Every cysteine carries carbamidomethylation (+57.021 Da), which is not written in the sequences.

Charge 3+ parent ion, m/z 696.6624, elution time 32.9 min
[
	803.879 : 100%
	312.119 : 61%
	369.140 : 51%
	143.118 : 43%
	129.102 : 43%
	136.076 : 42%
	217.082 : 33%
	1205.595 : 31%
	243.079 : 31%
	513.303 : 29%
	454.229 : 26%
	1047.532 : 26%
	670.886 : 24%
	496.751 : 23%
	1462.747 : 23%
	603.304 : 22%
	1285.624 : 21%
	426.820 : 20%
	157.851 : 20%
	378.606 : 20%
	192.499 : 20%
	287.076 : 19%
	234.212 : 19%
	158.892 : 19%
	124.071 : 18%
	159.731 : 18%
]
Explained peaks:
y9 1047.53
y11 1205.60
y11 2+ 603.30
y15 2+ 803.88
b3 312.12
b4 369.14
y1-H2O 129.10
Peptide: [-17.0265]-QEAGISEGQGTAGEEEEKKK
Confidence: 0.90
Alternative assignments: -
PTMs: cyclisation to pyroglutamate on the N-terminus
Elemental formula: C85H138N24O37
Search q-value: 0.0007
Precursor neutral mass: 2086.965 Da
Order taken from the database: Q1-A3, S6-Q9, G10-T11, A12-K20

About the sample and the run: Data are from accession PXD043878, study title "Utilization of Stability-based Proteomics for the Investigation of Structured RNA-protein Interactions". The sample was taken from Homo sapiens. Sample conditions: strain: LNCaP; material: nuclear lysate. Proteins were subjected to digestion with trypsin. Instrument = Orbitrap Exploris 480; fragmentation = HCD.